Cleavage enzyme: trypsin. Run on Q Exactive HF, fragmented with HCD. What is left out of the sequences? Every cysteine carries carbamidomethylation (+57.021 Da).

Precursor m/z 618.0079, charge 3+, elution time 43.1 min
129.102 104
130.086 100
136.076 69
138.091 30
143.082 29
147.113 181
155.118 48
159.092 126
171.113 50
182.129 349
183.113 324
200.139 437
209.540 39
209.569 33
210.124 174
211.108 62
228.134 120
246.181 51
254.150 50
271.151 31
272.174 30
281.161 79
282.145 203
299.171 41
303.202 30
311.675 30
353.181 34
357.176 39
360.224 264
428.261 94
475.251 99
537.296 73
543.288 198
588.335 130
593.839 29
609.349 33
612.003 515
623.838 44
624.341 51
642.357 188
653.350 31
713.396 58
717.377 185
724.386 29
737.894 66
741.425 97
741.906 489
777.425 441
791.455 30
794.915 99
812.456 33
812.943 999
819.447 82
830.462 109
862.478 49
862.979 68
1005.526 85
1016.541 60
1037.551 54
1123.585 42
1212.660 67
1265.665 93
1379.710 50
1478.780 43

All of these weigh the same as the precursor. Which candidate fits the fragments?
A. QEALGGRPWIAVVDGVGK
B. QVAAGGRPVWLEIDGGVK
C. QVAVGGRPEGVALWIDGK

B fits best.

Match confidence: 99%
Peak assignments: {"y1-H2O": 129.102, "y1-NH3": 130.086, "int(AA)": 143.082, "y1": 147.113, "W immonium": 159.092, "int(VA)": 171.113, "a2": 200.139, "b2-H2O": 210.124, "b2-NH3": 211.108, "b2": 228.134, "y2": 246.181, "int(GGR)": 271.151, "b3-H2O": 281.161, "b3-NH3": 282.145, "b3": 299.171, "y3": 303.202, "b7-H2O(2+)": 311.675, "b4-NH3": 353.181, "y4": 360.224, "y5": 475.251, "y6": 588.335, "parent-H2O(3+)": 612.003, "b12-H2O(2+)": 623.838, "b12-H2O(2+)+i": 624.341, "y13(2+)": 713.396, "y7": 717.377, "b14-H2O(2+)": 737.894, "y14(2+)": 741.906, "y15(2+)": 777.425, "b16-H2O(2+)": 794.915, "y8-H2O": 812.456, "y16(2+)": 812.943, "b9-NH3": 819.447, "y8": 830.462, "y17(2+)": 862.478, "y17(2+)+i": 862.979, "b10-NH3": 1005.526, "y9": 1016.541, "y11": 1212.660}